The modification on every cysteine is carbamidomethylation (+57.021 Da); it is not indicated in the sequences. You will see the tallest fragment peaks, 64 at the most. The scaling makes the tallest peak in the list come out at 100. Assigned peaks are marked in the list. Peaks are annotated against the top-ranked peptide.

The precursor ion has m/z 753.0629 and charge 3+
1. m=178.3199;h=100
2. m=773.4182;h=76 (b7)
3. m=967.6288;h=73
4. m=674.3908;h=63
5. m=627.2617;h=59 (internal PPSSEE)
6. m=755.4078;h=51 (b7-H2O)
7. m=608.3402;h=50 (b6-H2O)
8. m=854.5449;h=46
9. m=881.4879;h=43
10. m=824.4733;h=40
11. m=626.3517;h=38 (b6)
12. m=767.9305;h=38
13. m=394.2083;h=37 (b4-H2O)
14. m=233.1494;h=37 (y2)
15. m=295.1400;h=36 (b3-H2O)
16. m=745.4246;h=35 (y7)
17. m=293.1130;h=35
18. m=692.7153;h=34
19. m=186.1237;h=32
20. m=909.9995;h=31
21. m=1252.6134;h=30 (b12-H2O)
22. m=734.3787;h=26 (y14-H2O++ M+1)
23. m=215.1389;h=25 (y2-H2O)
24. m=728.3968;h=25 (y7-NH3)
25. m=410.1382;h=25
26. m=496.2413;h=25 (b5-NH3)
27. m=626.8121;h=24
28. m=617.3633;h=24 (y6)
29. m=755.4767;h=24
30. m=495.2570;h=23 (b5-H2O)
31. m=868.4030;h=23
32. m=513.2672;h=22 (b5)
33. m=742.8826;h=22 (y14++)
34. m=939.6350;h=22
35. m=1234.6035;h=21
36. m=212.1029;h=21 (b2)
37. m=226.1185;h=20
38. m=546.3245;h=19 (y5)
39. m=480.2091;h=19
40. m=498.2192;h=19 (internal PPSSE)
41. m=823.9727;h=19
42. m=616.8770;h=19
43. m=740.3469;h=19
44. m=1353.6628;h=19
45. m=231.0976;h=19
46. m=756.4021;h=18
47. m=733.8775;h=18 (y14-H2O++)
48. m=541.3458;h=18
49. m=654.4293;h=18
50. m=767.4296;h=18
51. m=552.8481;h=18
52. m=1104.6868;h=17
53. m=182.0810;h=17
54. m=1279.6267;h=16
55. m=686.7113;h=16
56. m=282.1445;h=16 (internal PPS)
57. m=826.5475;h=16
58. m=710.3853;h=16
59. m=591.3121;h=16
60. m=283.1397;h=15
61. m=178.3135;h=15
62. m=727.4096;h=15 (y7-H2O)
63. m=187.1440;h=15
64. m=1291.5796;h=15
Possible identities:
1) NPTVTLFPPSSEELQANKATL [fairly confident]
Modified residues: none; Molecular formula: C100H161N25O34; Calculated mass: 2256.1638 Da; Bond coverage: 8 of 20; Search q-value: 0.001; Observed mass: 2256.167 Da; Order taken from the database: N1-P2, T3-T5, P8-L14, N17-A19, T20-L21

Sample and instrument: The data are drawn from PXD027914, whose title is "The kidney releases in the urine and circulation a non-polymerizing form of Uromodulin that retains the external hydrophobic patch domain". The origin of the sample is Homo sapiens. Sample details: method: Orbitrap Fusion Lumos, chymotrypsin digest, EThcD. Protease: chymotrypsin. The fragments were produced by HCD.